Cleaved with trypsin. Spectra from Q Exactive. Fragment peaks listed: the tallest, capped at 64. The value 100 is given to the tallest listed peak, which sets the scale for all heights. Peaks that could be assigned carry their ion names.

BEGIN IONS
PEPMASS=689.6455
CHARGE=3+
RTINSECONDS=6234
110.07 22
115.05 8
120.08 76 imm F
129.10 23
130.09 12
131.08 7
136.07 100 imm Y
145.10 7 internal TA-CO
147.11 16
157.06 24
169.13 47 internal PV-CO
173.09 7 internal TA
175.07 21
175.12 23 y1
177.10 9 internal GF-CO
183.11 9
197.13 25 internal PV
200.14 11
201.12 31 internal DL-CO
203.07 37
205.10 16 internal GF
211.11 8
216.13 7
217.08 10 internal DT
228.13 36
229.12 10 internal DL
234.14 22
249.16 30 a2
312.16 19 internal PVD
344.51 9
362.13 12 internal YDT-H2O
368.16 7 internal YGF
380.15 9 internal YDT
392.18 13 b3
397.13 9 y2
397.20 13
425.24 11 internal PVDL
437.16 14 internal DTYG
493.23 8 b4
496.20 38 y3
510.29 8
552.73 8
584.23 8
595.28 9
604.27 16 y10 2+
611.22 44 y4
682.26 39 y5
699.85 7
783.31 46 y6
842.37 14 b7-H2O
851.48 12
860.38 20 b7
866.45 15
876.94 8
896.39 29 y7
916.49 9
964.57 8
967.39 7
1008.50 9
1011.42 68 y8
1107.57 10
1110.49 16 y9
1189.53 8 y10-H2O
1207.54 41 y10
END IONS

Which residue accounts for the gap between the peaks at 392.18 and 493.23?
Delta = 101.05; match: threonine (T) (residue mass 101.05).

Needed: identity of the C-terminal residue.
The residue is arginine (R).

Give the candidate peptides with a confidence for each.
LYDTYGFPVDLTADVC[Cysteinyl]R
Confidence: fairly confident

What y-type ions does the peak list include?
y1, y2, y3, y4, y5, y6, y7, y8, y9 and y10.

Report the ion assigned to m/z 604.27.
That's y10 2+ at m/z 604.27, in other words the last 10 residues (PVDLTADVCR), charge 2+.